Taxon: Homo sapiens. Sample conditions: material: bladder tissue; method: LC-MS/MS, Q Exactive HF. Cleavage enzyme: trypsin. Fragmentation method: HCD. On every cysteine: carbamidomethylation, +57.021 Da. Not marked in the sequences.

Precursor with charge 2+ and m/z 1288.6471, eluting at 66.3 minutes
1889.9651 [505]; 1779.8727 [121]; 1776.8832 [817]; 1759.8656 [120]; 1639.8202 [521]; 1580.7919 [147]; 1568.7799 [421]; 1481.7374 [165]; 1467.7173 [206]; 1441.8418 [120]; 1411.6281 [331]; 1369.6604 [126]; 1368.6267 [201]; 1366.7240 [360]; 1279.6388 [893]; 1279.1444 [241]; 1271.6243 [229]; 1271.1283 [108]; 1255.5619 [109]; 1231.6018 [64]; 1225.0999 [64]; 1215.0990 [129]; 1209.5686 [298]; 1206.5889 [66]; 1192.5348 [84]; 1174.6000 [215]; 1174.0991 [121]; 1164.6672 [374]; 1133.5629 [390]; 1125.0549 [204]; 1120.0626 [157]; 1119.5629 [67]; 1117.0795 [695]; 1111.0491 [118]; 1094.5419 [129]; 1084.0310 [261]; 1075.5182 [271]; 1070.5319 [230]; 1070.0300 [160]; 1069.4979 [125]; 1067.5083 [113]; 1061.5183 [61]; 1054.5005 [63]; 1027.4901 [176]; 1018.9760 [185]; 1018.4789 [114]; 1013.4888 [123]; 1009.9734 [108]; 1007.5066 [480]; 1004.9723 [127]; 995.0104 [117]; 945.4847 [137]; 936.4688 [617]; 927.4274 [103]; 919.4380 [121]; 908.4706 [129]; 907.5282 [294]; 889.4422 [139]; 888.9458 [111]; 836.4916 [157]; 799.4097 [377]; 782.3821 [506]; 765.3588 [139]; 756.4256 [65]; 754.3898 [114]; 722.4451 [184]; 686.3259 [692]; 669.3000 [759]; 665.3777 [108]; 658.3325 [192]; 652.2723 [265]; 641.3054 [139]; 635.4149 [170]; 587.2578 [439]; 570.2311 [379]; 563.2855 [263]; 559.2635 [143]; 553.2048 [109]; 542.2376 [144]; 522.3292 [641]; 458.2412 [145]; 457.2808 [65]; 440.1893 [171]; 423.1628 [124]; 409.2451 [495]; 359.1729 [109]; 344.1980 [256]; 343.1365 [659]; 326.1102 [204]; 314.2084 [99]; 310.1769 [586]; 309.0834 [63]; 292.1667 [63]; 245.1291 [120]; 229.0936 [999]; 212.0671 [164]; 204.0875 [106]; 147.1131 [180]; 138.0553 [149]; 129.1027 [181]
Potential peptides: {"NNNPFVIHASDSDKEANSLLVYK selected as M+1": "fairly confident, 90%"}
Mods: none
Elemental formula: C113H175N31O38
Share of listed intensity explained: 81%
Backbone bonds with an ion: 19 of 22
Taxon: Homo sapiens
Precursor neutral mass: 2575.280 Da (M+1 peak)
Order taken from the database: S12-D13, K14-E15
Peak identities:
y1-H2O 129.10
y1 147.11
b2-NH3 212.07
b2 229.09
int PF 245.13
y2-H2O 292.17
y2 310.18
int SLL 314.21
b3-NH3 326.11
b3 343.14
int PFV 344.20
int NPF 359.17
y3 409.25
b4-NH3 423.16
b4 440.19
int PFVI 457.28
int NPFV 458.24
y4 522.33
a5 559.26
b5-NH3 570.23
b5 587.26
y5 635.41
a6 658.33
int PFVIHA 665.38
b6-NH3 669.30
b6 686.33
y6 722.45
b7-NH3 782.38
b7 799.41
y7 836.49
y16(2+) 888.95
y16(2+) M+1 889.44
y8 907.53
a8 908.47
b8-NH3 919.44
b17(2+) 927.43
b8 936.47
y17(2+) 945.48
y18(2+) 995.01
b9 1007.51
b19-H2O(2+) 1018.48
b19-NH3(2+) 1018.98
b19(2+) 1027.49
b20-NH3(2+) 1075.52
b20(2+) 1084.03
b10 1094.54
y20(2+) 1117.08
b21-NH3(2+) 1125.05
b21(2+) 1133.56
y10 1164.67
y21(2+) 1174.10
y21(2+) M+1 1174.60
b11-NH3 1192.53
b22-NH3(2+) 1206.59
b11 1209.57
b22(2+) 1215.10
parent-H2O(2+) 1279.14
parent-NH3(2+) 1279.64
y12 1366.72
b13 1411.63
y13 1481.74
y14 1568.78
y15 1639.82
y16-NH3 1759.87
y16 1776.88
y17 1889.97